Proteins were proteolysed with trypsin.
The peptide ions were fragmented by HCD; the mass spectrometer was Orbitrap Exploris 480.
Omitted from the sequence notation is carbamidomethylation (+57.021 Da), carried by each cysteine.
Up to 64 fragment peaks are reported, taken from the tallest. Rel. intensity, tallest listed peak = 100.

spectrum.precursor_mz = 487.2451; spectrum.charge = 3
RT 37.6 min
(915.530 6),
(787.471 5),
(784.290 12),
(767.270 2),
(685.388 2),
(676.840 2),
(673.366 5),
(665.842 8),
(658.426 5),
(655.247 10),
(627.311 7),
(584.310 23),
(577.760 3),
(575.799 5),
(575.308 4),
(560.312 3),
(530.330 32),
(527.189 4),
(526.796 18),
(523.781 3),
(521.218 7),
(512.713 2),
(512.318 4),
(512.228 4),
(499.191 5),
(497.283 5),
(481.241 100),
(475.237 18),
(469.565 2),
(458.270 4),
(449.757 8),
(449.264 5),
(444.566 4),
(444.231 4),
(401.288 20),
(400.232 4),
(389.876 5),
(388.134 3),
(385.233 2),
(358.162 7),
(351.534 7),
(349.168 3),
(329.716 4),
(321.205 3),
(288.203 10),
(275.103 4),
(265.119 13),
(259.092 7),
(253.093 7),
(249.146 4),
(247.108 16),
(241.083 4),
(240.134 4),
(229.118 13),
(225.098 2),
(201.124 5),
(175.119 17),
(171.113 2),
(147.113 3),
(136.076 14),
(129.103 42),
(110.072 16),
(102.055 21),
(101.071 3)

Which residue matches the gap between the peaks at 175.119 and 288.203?
For a gap of 113.084, the match is leucine or isoleucine (L/I), with residue mass 113.084.

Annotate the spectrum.
m/z 481.241: parent-H2O+++
m/z 530.330: y4+
m/z 584.310: y9++
m/z 102.055: a1+
m/z 401.288: y3+
m/z 526.796: y8++
m/z 175.119: y1+
m/z 110.072: H immonium
m/z 136.076: Y immonium
m/z 265.119: a2+
m/z 784.290: b6-H2O+
m/z 655.247: b5-H2O+
m/z 288.203: y2+
m/z 665.842: y10++
m/z 449.757: y7-NH3++
m/z 253.093: int DH
m/z 521.218: b8-H2O++
m/z 351.534: y8+++
m/z 915.530: y7+
m/z 658.426: y5+
m/z 449.264: y7-H2O++
m/z 787.471: y6+
m/z 575.799: y9-NH3++
m/z 389.876: y9+++
m/z 444.566: y10+++ isotope
m/z 444.231: y10+++
m/z 527.189: b4-H2O+
m/z 275.103: b2-H2O+
m/z 575.308: y9-H2O++
m/z 512.318: y4-H2O+
m/z 329.716: y5++
m/z 458.270: y7++
m/z 321.205: y5-NH3++
m/z 101.071: Q immonium
m/z 577.760: b9-H2O++
m/z 385.233: y6-H2O++
m/z 225.098: int DH-CO

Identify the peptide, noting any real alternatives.
* EYDHQEKELIR: secure, 99%